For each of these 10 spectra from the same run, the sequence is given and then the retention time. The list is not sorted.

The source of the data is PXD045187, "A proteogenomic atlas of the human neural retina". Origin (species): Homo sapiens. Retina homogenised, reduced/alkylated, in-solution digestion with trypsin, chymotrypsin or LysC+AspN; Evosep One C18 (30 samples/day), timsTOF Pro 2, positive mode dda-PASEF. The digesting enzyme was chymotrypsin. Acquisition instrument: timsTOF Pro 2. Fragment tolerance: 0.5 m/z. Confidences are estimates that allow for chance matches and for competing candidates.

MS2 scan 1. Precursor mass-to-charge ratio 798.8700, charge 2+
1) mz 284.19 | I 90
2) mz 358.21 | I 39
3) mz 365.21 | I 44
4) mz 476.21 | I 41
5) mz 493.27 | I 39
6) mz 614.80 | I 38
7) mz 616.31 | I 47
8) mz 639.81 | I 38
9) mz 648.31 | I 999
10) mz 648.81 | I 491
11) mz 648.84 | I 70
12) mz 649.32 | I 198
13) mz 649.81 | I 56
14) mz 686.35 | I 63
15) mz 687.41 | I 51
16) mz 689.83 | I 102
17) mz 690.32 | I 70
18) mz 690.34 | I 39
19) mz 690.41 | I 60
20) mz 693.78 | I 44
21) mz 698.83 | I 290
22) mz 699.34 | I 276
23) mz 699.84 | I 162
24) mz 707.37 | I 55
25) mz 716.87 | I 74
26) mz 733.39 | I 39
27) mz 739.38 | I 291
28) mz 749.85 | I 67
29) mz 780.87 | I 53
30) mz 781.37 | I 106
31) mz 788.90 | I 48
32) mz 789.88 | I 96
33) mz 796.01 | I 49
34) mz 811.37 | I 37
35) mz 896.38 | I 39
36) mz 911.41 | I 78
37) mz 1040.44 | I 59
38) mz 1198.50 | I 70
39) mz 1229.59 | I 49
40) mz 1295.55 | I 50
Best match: VTTPGTETSETQKAM[+15.9949]
Est. probability: 99%
Interpreted peaks:
- b3-H2O, 284.19
- y3, 365.21
- y4-NH3, 476.21
- y4, 493.27
- y12^2, 648.31
- b7, 686.35
- y13-H2O^2, 689.83
- y13^2, 698.83
- precursor-H2O^2, 789.88
- y8, 911.41
- y9, 1040.44
- y11, 1198.50
- y12, 1295.55
Eluted at 10.3 min

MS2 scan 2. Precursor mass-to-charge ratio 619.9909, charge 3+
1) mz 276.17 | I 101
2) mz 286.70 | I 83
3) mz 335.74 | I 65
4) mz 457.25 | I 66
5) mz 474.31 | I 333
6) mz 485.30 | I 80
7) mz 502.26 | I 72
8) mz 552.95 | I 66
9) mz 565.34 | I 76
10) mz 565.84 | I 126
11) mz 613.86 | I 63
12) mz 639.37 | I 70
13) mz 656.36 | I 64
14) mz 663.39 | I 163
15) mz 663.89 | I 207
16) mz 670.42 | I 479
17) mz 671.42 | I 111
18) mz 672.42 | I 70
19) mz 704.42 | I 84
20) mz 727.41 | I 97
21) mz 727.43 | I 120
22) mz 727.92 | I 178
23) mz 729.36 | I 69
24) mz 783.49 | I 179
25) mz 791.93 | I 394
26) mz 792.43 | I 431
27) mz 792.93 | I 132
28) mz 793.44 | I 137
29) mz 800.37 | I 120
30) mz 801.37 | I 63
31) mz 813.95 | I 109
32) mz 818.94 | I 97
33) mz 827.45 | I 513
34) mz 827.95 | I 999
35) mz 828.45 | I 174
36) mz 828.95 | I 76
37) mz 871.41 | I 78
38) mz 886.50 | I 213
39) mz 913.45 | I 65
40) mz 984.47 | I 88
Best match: RGIFPVLCKDPVQEAW
Est. probability: 99%
Interpreted peaks:
- y2, 276.17
- b6^2, 335.74
- b4-NH3, 457.25
- b4, 474.31
- b13^3, 485.30
- b10^2, 565.34
- b11^2, 613.86
- b12^2, 663.39
- b6, 670.42
- b6 13C, 671.42
- b13^2, 727.43
- y6, 729.36
- b7, 783.49
- b14^2, 791.93
- y14-H2O^2, 813.95
- b15-NH3^2 or b15-H2O^2, 818.94
- b15^2, 827.45
- b8, 886.50
Eluted at 36.1 min

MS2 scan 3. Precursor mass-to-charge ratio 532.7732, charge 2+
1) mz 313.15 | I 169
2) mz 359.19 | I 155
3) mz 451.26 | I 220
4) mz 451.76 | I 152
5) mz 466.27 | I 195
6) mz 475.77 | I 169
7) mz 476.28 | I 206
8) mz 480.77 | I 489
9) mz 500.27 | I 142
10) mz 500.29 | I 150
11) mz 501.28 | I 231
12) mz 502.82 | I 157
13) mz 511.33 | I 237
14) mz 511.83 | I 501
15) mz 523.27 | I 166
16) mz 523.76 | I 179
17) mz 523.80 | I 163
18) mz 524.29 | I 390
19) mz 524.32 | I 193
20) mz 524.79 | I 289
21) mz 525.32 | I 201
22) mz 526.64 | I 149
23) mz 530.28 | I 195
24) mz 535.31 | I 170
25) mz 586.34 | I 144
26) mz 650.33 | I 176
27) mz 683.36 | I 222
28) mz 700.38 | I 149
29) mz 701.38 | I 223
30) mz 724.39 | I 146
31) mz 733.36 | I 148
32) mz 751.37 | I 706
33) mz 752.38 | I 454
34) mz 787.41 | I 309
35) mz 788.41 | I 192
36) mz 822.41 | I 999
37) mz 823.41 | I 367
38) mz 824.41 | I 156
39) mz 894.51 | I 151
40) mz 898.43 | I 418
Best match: NKATDAVSKM
Est. probability: 99%
Interpreted peaks:
- y9^2, 475.77
- precursor-H2O^2, 523.76
- b5, 530.28
- y5, 535.31
- y6, 650.33
- b7-NH3, 683.36
- b7, 700.38
- y7-H2O, 733.36
- y7, 751.37
- b8, 787.41
- b8 13C, 788.41
- y8, 822.41
- y8 13C, 823.41
- b9-NH3, 898.43
Eluted at 11.4 min

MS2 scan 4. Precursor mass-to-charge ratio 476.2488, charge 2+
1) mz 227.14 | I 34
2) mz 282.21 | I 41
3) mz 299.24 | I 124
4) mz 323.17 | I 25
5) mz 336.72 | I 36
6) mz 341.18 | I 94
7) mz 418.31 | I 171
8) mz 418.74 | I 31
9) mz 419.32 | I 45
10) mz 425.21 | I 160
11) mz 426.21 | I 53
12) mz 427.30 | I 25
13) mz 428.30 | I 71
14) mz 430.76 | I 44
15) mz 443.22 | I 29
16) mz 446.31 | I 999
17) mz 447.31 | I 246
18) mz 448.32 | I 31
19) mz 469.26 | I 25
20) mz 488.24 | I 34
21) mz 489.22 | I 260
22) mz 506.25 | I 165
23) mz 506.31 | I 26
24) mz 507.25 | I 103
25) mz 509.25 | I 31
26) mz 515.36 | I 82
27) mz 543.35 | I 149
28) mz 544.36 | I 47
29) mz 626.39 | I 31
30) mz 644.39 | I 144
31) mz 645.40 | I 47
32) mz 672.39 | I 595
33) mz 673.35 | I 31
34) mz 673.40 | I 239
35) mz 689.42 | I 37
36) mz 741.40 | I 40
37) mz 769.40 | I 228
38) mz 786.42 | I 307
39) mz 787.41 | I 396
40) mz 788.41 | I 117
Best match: KGLFPENF
Est. probability: 99%
Interpreted peaks:
- b3-NH3, 282.21
- b3, 299.24
- a4, 418.31
- b4-H2O, 428.30
- b4, 446.31
- b4 13C, 447.31
- y4-H2O, 488.24
- y4-NH3, 489.22
- y4, 506.25
- a5, 515.36
- b5, 543.35
- b5 13C, 544.36
- a6, 644.39
- b6, 672.39
- b6 13C, 673.35
- b7-NH3, 769.40
- b7, 786.42
Eluted at 31.1 min

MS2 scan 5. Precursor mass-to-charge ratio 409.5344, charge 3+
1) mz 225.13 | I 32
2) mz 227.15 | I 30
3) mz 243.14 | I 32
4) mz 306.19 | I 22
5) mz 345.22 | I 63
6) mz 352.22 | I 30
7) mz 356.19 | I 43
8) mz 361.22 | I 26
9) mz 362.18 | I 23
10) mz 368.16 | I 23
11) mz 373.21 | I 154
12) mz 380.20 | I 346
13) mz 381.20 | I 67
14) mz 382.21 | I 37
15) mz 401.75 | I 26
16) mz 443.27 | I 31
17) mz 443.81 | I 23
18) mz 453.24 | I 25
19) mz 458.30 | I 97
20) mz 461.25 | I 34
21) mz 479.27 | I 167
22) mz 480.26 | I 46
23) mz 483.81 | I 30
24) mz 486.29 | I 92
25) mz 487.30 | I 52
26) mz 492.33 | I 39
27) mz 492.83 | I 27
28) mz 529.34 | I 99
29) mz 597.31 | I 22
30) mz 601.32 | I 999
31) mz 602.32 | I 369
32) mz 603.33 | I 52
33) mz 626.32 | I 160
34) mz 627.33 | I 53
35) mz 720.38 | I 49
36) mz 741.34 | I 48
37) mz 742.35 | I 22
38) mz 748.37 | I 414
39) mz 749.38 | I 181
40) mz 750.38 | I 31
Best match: SRELDFVSHH
Est. probability: 95%
Interpreted peaks:
- b2-NH3, 227.15
- a3, 345.22
- b3-NH3, 356.19
- b3, 373.21
- y3, 380.20
- y3 13C, 381.20
- a4, 458.30
- y4-H2O, 461.25
- y4, 479.27
- y4 13C, 480.26
- b4, 486.29
- y8^2, 492.33
- b5, 601.32
- b5 13C, 602.32
- y5, 626.32
- y5 13C, 627.33
- y6, 741.34
- y6 13C, 742.35
- b6, 748.37
- b6 13C, 749.38
Eluted at 14.7 min

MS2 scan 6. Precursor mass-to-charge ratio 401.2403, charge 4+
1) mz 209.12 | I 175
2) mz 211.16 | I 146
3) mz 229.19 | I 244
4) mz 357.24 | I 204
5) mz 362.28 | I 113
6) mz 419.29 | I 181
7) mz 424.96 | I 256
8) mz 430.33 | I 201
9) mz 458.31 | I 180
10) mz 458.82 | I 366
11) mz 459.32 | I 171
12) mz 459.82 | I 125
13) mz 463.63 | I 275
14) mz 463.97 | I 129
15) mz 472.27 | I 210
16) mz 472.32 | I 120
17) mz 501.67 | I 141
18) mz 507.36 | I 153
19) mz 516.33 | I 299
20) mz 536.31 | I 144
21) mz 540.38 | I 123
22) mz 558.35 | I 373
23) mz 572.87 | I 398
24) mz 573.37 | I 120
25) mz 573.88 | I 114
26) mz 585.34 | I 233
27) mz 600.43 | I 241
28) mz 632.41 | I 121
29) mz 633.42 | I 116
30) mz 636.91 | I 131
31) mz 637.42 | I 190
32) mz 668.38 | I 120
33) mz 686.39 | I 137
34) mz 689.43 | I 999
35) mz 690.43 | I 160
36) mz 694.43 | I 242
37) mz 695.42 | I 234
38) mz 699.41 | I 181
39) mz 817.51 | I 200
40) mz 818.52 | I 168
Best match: TLDKLDVKGKRVVM
Est. probability: 99%
Interpreted peaks:
- b4, 458.31
- y8^2, 458.82
- y9^2, 516.33
- y10^2, 572.87
- y5, 632.41
- y11^2, 636.91
- b6-H2O or b12-H2O^2, 668.38
- b6, 686.39
- y6, 689.43
- y6 13C, 690.43
- y12^2, 694.43
- y7, 817.51
Eluted at 17.1 min

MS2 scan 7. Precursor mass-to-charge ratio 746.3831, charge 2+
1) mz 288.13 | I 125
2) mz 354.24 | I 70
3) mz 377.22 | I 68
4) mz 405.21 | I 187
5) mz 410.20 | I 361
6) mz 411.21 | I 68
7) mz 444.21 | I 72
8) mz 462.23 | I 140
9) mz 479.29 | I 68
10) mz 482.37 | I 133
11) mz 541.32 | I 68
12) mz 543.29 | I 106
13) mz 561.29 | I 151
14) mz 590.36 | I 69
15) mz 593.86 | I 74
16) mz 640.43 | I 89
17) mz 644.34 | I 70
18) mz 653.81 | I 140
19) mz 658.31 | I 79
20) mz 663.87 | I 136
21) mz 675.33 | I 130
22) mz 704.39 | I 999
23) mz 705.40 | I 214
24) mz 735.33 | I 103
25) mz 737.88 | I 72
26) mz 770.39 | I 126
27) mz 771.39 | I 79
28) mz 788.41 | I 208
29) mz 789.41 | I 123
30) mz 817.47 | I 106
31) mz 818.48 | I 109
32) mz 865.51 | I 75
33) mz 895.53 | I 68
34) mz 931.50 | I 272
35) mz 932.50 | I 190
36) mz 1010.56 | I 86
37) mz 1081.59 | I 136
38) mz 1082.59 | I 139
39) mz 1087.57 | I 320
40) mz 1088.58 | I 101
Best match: SSMVGVNLPQKAGGF
Est. probability: 99%
Interpreted peaks:
- b3-H2O, 288.13
- a4, 377.22
- b4, 405.21
- b5-H2O, 444.21
- b5, 462.23
- y5, 479.29
- b6-H2O, 543.29
- b6, 561.29
- y6-NH3, 590.36
- y12^2, 593.86
- b7-NH3, 658.31
- b14^2, 663.87
- b7, 675.33
- y7, 704.39
- y7 13C, 705.40
- b8-H2O, 770.39
- b8, 788.41
- b8 13C, 789.41
- y8, 817.47
- y9, 931.50
- y9 13C, 932.50
- y11, 1087.57
- y11 13C, 1088.58
Eluted at 28.5 min

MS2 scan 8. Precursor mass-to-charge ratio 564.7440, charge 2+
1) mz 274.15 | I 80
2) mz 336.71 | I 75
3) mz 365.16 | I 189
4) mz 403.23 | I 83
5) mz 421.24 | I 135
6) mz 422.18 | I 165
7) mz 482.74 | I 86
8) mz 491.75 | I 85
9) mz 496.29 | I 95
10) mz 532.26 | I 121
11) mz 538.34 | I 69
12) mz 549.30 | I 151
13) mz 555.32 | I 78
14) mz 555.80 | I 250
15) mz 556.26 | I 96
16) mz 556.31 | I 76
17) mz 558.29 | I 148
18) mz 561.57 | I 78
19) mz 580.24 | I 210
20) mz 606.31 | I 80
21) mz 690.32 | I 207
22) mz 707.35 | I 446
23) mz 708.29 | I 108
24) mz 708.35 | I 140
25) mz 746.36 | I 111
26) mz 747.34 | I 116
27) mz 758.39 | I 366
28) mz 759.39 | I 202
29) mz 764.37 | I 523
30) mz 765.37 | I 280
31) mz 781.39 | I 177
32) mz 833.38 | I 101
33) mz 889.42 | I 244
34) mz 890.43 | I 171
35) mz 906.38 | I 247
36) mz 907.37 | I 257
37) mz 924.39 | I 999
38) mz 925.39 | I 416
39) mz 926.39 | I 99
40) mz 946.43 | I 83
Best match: KYEQGTGC[+57.0215]W
Est. probability: 99%
Interpreted peaks:
- b2-H2O, 274.15
- y2, 365.16
- b3-H2O, 403.23
- b3, 421.24
- y3, 422.18
- b4-NH3, 532.26
- b4, 549.30
- precursor-H2O^2, 555.80
- y5, 580.24
- b5, 606.31
- b6-NH3 or y6-H2O, 690.32
- b6, 707.35
- y6, 708.29
- b7-H2O, 746.36
- b7-NH3, 747.34
- b7, 764.37
- b7 13C, 765.37
- b8-H2O, 906.38
- b8-NH3, 907.37
- b8, 924.39
- b8 13C, 925.39
Eluted at 15.6 min

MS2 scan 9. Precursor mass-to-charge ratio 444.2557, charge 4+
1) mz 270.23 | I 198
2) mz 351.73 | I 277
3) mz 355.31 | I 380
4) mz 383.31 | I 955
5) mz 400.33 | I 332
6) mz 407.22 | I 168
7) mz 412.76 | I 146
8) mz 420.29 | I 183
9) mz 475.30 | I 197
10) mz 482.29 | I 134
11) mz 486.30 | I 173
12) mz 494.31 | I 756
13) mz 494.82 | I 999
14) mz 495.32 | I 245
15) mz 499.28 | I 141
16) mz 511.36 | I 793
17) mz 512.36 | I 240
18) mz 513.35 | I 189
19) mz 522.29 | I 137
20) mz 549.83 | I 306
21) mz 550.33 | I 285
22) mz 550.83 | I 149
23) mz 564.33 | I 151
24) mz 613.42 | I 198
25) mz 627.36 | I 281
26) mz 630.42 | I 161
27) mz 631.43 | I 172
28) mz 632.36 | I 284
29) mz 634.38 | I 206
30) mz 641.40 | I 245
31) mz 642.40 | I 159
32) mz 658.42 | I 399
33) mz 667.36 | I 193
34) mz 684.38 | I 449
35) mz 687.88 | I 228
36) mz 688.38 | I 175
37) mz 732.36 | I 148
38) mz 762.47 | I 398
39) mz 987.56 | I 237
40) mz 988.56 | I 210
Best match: RLIQFEPQKVKEKM
Est. probability: 99%
Interpreted peaks:
- b2, 270.23
- a3, 355.31
- b3, 383.31
- y3, 407.22
- y8^2, 494.31
- b4, 511.36
- b4 13C, 512.36
- y9-H2O^2, 549.83
- a5, 630.42
- y10^2, 632.36
- y5, 634.38
- b5-NH3, 641.40
- b5, 658.42
- b11^2, 684.38
- y6, 762.47
- y8, 987.56
Eluted at 18.3 min

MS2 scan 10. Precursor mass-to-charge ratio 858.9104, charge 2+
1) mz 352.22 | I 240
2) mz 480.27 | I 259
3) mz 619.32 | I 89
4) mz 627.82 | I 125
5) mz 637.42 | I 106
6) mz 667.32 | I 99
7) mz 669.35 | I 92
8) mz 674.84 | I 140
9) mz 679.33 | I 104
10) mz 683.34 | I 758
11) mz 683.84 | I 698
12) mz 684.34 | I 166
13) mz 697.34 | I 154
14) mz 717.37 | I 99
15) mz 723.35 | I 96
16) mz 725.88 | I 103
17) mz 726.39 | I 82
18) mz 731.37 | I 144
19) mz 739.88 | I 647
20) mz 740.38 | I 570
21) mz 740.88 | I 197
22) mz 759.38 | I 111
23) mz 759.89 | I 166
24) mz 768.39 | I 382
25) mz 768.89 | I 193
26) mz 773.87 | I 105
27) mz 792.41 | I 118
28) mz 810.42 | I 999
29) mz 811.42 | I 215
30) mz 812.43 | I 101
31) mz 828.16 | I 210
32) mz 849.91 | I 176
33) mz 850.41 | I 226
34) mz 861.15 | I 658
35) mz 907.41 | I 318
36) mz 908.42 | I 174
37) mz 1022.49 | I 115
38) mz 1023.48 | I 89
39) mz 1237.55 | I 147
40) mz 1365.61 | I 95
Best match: GLTGSHGSLPDSQQLGY
Est. probability: 99%
Interpreted peaks:
- y3, 352.22
- y4, 480.27
- b13^2, 619.32
- a8, 669.35
- b8-H2O, 679.33
- b14^2, 683.34
- b8, 697.34
- y14^2, 723.35
- b15^2, 739.88
- b16^2, 768.39
- y15^2, 773.87
- b9-H2O, 792.41
- y7 or b9, 810.42
- precursor-H2O^2, 849.91
- y8, 907.41
- y8 13C, 908.42
- b11, 1022.49
- b11 13C, 1023.48
- b13, 1237.55
- b14, 1365.61
Eluted at 24.2 min